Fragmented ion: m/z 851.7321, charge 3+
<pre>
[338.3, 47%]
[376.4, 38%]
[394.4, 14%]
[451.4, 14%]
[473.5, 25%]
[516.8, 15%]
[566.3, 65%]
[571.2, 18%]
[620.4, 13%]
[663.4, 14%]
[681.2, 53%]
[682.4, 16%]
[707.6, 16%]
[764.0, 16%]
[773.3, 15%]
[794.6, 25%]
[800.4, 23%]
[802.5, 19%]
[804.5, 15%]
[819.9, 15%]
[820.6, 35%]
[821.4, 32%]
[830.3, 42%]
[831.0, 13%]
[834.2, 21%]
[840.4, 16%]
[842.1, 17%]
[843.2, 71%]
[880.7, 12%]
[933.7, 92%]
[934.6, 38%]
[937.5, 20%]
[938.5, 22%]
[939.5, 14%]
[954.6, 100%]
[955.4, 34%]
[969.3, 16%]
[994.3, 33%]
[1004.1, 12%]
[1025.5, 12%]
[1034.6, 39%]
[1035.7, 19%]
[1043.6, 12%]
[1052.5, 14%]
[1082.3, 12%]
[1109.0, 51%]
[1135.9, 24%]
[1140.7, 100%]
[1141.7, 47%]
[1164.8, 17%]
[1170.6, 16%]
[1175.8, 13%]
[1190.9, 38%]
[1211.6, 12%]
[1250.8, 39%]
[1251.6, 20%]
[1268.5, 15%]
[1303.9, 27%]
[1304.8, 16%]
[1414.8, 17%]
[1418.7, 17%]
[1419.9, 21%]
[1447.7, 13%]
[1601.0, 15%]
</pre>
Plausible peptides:
* [+229.1629]-M[+15.9949]ATAEALTTDYWC[+57.0215]LDDLYR (confident)
PTMs: a TMT 6/10/11-plex tag on the N-terminus, oxidation on M1 and carbamidomethylation on C13; Molecular formula: C109[13C]4H170N25[15N]O37S2; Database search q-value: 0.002; Species: Mus musculus; Measured neutral mass: 2552.174 Da; Cleavage: one end was not made by the enzyme; Stretches of unproven order: M1-A4, E5-A6, Y18-R19
Peak annotations:
m/z 1140.7: y8+
m/z 954.6: y7+
m/z 933.7: b7+
m/z 566.3: y4+
m/z 681.2: y5+
m/z 338.3: y2+
m/z 1141.7: y8+ 13C
m/z 1250.8: b10+
m/z 1034.6: b8+
m/z 934.6: b7+ 13C
m/z 820.6: b6+
m/z 955.4: y7+ 13C
m/z 994.3: b15++ or y16-H2O++
m/z 1303.9: y9+
m/z 794.6: y6+
m/z 1135.9: b9+
m/z 1035.7: b8+ 13C
m/z 571.2: y8++
m/z 1418.7: y10+
m/z 1304.8: y9+ 13C
m/z 707.6: b11++
m/z 682.4: y5+ 13C
m/z 451.4: y3+
m/z 620.4: b4+
m/z 880.7: b13++

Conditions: The sample was prepared from Mus musculus. Whole hearts lysed in SDS buffer, reduced/alkylated, methanol/chloroform precipitated, Lys-C/trypsin digested, TMT 10-plex labelled, basic reversed-phase fractionated into 24 fractions, LC-MS/MS on Orbitrap Fusion. Recorded for this sample: strain: Diversity Outbred; material: heart; mixed in run: 10 mice of ages 6, 12 and 18 months, both sexes. The peptides result from digestion with trypsin. Run on Orbitrap Fusion, fragmented with CID. Fragment m/z values are accurate only to about 0.5.